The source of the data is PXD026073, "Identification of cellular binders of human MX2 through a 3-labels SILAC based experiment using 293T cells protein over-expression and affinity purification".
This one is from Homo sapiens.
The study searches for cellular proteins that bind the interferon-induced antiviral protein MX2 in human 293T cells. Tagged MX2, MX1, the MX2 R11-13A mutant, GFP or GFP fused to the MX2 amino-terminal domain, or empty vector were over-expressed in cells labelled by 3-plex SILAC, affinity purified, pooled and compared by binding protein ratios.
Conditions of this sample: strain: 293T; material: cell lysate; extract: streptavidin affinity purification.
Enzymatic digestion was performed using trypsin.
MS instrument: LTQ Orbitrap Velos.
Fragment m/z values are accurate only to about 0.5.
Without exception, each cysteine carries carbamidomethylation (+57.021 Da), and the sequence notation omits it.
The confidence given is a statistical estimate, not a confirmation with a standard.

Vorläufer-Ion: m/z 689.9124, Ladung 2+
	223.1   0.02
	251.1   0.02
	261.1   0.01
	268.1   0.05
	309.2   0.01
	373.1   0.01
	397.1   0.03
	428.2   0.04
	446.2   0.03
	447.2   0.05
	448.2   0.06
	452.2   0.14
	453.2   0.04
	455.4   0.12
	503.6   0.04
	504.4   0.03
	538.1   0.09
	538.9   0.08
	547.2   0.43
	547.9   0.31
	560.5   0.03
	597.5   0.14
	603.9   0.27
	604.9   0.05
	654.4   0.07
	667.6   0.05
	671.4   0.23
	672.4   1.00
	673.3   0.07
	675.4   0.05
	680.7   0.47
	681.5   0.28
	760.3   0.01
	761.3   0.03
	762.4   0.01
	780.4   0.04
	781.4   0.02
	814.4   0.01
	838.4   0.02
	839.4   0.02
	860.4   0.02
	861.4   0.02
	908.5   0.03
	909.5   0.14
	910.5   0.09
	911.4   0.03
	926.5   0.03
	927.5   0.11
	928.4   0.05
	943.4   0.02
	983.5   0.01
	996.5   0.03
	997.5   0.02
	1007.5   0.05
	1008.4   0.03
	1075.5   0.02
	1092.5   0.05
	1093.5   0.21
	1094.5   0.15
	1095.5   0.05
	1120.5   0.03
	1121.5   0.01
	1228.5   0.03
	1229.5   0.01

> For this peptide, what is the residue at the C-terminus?
It is lysine (K).

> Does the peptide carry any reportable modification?
Yep: a SILAC label on K8 and a SILAC label on K13.

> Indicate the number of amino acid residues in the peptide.
13 amino acid residues.

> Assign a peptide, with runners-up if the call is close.
ATLPSPDK(+4)LPGFK(+4)
ID confidence: high
Other candidates: nothing close

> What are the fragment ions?
268.1 [b3-H2O+], 452.2 [y4+], 453.2 [y4+ isotope], 455.4 [y8++], 547.2 [y10++ or y5-H2O+], 603.9 [y11++], 680.7 [precursor-H2O++], 814.4 [b8+], 909.5 [y8+], 927.5 [b9+], 928.4 [b9+ isotope], 1007.5 [b10-NH3+], 1008.4 [b10-NH3+ isotope], 1075.5 [y10-H2O+], 1093.5 [y10+], 1094.5 [y10+ isotope], 1228.5 [b12+], 1229.5 [b12+ isotope]

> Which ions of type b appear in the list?
b8, b9 and b12.